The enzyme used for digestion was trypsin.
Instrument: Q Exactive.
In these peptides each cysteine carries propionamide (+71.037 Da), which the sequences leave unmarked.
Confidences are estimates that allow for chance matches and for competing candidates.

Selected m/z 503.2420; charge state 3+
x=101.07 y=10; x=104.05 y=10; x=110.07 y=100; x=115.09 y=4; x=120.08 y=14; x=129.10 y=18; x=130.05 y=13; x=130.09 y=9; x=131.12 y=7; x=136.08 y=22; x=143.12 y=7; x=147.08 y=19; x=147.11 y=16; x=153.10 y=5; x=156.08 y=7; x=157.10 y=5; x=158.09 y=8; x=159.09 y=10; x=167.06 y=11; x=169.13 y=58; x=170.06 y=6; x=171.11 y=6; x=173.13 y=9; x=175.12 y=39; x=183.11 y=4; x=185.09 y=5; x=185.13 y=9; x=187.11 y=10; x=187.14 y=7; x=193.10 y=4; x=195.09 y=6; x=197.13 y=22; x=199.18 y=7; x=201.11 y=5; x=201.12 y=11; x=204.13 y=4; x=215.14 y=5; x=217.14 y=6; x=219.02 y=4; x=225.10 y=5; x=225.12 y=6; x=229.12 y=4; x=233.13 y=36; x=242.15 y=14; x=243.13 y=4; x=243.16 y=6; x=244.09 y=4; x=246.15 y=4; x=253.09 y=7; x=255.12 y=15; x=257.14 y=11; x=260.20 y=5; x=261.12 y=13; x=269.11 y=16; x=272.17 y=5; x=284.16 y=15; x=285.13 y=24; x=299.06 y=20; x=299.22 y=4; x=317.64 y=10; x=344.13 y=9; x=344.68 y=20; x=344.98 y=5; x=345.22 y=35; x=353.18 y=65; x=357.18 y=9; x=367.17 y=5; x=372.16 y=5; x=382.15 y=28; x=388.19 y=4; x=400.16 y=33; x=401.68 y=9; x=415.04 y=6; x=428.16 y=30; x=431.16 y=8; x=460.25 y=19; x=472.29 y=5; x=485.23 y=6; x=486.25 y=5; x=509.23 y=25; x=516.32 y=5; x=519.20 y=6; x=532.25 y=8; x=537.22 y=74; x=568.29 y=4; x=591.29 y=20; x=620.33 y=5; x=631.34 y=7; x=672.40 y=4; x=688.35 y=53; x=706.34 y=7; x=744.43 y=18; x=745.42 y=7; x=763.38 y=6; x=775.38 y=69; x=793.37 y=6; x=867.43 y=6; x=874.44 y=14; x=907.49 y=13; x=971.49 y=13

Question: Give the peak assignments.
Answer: 175.12 [y1], 246.15 [y2], 345.22 [y3], 460.25 [y4], 591.29 [y5], 688.35 [y6], 344.68 [y6(2+)], 775.38 [y7], 388.19 [y7(2+)], 874.44 [y8], 971.49 [y9], 486.25 [y9(2+)], 285.13 [b2], 400.16 [b3], 537.22 [b4], 269.11 [b4(2+)], 317.64 [b5(2+)], 367.17 [b6(2+)], 158.09 [y1-17], 382.15 [b3-18], 401.68 [b7-18(2+)], 257.14 [a2], 509.23 [a4], 143.12 [int(VA-28)], 157.10 [int(SP-28)], 169.13 [int(PV-28)], 171.11 [int(VA)], 185.09 [int(SP)], 187.11 [int(VS)], 197.13 [int(PV)], 225.10 [int(DH-28)], 253.09 [int(DH)], 284.16 [int(PVS)], 344.13 [int(PMD)], 431.16 [int(SPMD)], 104.05 [immonium M], 110.07 [immonium H], 120.08 [immonium F]

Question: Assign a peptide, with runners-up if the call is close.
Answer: HFDHPVSPMDVAR
Confidence in the match: very high